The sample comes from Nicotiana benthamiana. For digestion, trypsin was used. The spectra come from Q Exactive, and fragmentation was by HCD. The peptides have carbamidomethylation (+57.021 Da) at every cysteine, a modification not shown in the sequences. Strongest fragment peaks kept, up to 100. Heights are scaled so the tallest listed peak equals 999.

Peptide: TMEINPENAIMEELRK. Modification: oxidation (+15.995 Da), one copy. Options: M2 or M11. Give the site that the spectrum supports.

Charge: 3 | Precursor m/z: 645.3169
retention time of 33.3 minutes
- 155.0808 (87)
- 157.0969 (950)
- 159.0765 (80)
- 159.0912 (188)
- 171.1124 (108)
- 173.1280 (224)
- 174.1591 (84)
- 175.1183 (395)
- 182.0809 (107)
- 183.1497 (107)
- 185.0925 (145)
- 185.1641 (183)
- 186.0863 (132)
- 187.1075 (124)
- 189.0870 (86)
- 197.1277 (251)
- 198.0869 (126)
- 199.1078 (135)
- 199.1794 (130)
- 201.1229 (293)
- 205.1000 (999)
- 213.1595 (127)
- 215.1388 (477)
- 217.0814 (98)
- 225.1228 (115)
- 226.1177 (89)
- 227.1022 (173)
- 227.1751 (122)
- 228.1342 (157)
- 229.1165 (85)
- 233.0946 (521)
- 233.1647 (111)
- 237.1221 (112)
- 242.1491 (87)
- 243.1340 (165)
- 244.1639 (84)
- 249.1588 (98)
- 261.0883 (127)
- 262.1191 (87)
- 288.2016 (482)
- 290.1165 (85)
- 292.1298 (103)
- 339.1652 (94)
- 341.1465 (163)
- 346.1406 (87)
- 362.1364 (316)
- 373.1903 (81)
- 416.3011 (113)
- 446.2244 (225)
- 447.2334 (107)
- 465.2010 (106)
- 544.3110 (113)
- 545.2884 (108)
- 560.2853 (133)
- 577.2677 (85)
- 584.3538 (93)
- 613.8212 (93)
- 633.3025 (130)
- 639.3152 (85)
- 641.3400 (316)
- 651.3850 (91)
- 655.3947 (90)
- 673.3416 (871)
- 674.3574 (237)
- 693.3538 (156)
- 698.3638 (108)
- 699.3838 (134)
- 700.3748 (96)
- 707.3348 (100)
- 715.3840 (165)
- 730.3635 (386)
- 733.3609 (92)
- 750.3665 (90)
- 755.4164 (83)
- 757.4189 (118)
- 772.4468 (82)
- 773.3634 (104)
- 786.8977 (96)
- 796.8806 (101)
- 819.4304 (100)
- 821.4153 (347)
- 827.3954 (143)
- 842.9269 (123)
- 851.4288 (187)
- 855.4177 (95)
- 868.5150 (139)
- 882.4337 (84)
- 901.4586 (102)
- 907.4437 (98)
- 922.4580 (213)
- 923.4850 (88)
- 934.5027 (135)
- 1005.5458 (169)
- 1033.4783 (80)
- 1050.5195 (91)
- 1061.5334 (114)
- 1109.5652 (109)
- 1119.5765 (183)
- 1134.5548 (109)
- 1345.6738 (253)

A fit to b2 at 233.0946, y11^2 at 673.3416 and y12^2 at 730.3635 is obtained with M11 and not with M2. M11 bears the modification, and the peptide is TMEINPENAIM[Oxidation]EELRK.

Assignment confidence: very strong, 99%
Peaks accounted for: 205.1000 a2, 233.0946 b2, 341.1465 NPE internal, 362.1364 b3, 416.3011 y3, 560.2853 y9^2, 639.3152 precursor-18^3, 641.3400 y11-64^2, 673.3416 y11^2, 698.3638 y12-64^2, 730.3635 y12^2, 757.4189 y6-64, 786.8977 y13^2, 819.4304 y14-64^2, 821.4153 y6, 851.4288 y14^2, 934.5027 y7, 1005.5458 y8, 1119.5765 y9, 1345.6738 y11